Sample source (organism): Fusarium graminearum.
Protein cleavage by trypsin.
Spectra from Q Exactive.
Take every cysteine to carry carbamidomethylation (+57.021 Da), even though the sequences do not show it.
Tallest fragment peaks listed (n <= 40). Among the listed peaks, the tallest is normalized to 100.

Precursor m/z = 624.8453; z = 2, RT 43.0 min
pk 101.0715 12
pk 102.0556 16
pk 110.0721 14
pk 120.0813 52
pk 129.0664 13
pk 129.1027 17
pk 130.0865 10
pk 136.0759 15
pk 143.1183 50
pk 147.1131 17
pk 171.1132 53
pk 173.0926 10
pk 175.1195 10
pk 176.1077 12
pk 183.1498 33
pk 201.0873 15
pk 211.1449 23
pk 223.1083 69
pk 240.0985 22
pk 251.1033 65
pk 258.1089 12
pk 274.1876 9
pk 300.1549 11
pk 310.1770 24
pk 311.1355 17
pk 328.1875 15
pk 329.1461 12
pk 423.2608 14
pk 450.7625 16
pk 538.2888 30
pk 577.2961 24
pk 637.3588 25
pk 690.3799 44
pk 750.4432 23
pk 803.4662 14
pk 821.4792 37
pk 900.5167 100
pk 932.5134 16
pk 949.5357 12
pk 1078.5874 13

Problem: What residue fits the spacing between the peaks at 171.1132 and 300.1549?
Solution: For a gap of 129.0417, the match is glutamate (E), with residue mass 129.0426.

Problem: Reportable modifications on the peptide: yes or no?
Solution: None.

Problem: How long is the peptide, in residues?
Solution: Its length is 11 residues.

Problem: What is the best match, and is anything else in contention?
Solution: VAEQALVDLYK
Posterior probability: 99%

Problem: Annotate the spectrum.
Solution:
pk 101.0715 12 Imm-Q
pk 102.0556 16 Imm-E
pk 110.0721 14 unassigned
pk 120.0813 52 unassigned
pk 129.0664 13 unassigned
pk 129.1027 17 y1-H2O
pk 130.0865 10 y1-NH3
pk 136.0759 15 Imm-Y
pk 143.1183 50 a2
pk 147.1131 17 y1
pk 171.1132 53 b2
pk 173.0926 10 unassigned
pk 175.1195 10 unassigned
pk 176.1077 12 unassigned
pk 183.1498 33 unassigned
pk 201.0873 15 unassigned
pk 211.1449 23 unassigned
pk 223.1083 69 unassigned
pk 240.0985 22 unassigned
pk 251.1033 65 unassigned
pk 258.1089 12 unassigned
pk 274.1876 9 unassigned
pk 300.1549 11 b3
pk 310.1770 24 y2
pk 311.1355 17 internal AEQ-H2O
pk 328.1875 15 internal LVD
pk 329.1461 12 internal AEQ
pk 423.2608 14 y3
pk 450.7625 16 unassigned
pk 538.2888 30 y4
pk 577.2961 24 unassigned
pk 637.3588 25 y5
pk 690.3799 44 unassigned
pk 750.4432 23 y6
pk 803.4662 14 y7-H2O
pk 821.4792 37 y7
pk 900.5167 100 unassigned
pk 932.5134 16 y8-NH3
pk 949.5357 12 y8
pk 1078.5874 13 y9